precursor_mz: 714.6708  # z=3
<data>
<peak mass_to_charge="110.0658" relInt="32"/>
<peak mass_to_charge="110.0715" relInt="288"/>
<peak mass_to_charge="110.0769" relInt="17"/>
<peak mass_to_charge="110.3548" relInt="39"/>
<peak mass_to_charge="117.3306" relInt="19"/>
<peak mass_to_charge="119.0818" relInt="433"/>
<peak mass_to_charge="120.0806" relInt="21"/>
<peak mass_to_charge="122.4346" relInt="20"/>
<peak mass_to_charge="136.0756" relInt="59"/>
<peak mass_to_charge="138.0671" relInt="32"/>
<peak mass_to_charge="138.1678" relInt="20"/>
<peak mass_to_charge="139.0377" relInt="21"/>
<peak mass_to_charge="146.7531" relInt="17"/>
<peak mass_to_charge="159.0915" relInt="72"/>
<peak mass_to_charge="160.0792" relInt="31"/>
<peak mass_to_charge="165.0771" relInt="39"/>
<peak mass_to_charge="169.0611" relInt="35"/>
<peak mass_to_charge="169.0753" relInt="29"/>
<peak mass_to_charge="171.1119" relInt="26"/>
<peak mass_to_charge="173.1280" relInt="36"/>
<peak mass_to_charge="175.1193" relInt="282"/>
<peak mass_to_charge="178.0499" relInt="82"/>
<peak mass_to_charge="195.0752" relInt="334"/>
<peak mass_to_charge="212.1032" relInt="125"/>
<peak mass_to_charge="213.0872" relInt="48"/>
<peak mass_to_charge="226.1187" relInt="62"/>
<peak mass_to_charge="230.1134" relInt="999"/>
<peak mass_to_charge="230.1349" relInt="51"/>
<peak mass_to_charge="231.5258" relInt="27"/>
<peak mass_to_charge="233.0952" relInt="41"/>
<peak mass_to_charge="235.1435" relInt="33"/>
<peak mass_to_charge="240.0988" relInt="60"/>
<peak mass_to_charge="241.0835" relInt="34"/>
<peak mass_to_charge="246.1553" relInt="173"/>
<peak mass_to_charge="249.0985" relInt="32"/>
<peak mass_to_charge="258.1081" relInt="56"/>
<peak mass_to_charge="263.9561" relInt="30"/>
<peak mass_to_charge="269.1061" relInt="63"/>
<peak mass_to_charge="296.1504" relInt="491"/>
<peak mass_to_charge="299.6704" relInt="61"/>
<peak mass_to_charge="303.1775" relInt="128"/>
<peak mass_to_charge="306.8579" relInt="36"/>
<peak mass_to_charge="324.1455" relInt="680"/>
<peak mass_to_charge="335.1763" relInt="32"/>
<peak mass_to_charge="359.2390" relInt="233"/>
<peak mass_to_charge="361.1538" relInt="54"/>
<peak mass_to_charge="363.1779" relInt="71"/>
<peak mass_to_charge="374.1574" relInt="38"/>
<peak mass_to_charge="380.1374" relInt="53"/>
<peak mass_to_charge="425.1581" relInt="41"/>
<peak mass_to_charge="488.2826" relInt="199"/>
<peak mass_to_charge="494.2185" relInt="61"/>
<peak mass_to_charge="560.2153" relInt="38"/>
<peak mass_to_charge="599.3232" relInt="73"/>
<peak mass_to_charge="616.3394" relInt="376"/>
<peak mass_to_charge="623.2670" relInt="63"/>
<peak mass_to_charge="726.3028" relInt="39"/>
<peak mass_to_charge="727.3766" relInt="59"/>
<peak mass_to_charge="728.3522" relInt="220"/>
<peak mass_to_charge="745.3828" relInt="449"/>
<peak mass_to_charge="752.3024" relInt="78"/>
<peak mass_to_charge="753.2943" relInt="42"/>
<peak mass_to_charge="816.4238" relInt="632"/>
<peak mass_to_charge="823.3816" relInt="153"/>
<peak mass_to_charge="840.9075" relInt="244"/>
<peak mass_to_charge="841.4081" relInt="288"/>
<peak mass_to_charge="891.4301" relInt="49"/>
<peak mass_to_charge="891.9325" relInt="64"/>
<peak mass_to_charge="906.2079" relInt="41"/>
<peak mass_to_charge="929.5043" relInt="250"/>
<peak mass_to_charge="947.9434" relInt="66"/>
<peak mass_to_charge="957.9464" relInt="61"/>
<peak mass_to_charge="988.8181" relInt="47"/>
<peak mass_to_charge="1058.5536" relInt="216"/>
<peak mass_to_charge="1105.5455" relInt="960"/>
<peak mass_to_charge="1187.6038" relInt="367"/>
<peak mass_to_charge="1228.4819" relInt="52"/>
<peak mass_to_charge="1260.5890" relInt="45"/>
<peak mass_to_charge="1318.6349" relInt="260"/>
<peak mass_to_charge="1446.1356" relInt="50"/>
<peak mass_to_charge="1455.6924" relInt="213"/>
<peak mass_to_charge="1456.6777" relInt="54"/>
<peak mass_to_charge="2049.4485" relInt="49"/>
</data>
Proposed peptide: TQMTPQHMEELAEQEIAR [almost certain]
Elemental formula: C88H144N26O32S2
Monoisotopic mass: 2140.9881 Da
Error: +1.1 ppm
Explained intensity: 58%
Protein's organism: Homo sapiens
Observed mass: 2140.991 Da
Stretches of unproven order: T1-Q2, P5-Q6
Peak labels: immonium H 110.0715, y1+ 175.1193, b2-H2O+ 212.1032, b2-NH3+ 213.0872, int(PQ) 226.1187, b2+ 230.1134, int(MT) 233.0952, int(EQ-H2O) 240.0988, y2+ 246.1553, int(EQ) 258.1081, int(HM) 269.1061, y5-H2O++ 299.6704, y3+ 359.2390, b3+ 361.1538, int(PQH) 363.1779, y4+ 488.2826, int(PQHM) 494.2185, y5-NH3+ 599.3232, y5+ 616.3394, y6-H2O+ 727.3766, y12++ 728.3522, y6+ 745.3828, int(PQHMEE) 752.3024, y7+ 816.4238, y14++ 840.9075, y14++ isotope 841.4081, y15++ 891.4301, y15++ isotope 891.9325, y8+ 929.5043, y16-H2O++ 947.9434, y9+ 1058.5536, y10+ 1187.6038, y11+ 1318.6349, y12+ 1455.6924

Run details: Species: Homo sapiens. Fragmentation type: HCD.